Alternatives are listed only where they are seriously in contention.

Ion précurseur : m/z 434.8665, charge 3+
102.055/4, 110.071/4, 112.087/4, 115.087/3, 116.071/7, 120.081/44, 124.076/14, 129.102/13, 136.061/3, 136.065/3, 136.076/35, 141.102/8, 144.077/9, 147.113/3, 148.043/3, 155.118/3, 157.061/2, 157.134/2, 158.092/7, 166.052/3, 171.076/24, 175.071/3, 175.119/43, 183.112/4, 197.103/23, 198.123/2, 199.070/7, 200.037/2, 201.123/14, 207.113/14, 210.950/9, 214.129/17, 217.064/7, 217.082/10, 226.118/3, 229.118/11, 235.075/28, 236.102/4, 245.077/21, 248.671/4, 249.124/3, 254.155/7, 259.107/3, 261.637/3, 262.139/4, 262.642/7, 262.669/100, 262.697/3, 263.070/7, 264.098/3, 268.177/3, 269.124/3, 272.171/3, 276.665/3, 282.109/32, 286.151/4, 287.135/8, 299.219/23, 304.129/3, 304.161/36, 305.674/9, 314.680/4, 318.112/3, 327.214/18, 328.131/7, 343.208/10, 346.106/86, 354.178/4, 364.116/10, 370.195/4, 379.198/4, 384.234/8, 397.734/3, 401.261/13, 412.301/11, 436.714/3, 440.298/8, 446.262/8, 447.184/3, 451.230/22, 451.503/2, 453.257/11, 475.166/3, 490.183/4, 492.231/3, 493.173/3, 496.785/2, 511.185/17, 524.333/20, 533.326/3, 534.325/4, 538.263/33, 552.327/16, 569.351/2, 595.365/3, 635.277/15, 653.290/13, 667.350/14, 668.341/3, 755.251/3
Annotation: immonium E (102.055), immonium R-NH3 (112.087), immonium F (120.081), y1-NH3 (158.092), y1 (175.119), b2-NH3 (197.103), b2 (214.129), y3^2+ (226.118), b6-H3PO4^2+ (276.665), y2-H2O (286.151), y2-NH3 (287.135), a3 (299.219), y2 (304.161), b3 (327.214), b4 (384.234), y3 (451.230), b5-H3PO4 (453.257), y4 (538.263), b6-H3PO4 (552.327), y5-H2O (635.277), y5 (653.290), b7-H3PO4 (667.350)
Suggested sequence: GRLGS(ph)VDSFER
How sure: 0.99
Close rivals: none
Formula: C51H84N17O21P
Calculated monoisotopic mass: 1301.5765 Da
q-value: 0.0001
Neutral mass: 1301.578 Da
Residues whose order the peaks leave open: G1-R2, S5-V6

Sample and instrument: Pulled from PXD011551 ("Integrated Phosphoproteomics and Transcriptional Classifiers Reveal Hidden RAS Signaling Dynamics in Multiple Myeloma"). The origin of the sample is Homo sapiens. Recorded for this sample: health: multiple myeloma; strain: AMO-1; extract: phosphopeptide enrichment (Fe3+-IMAC). Peptides were generated by digestion with trypsin. Instrument and fragmentation method: Q Exactive Plus, HCD.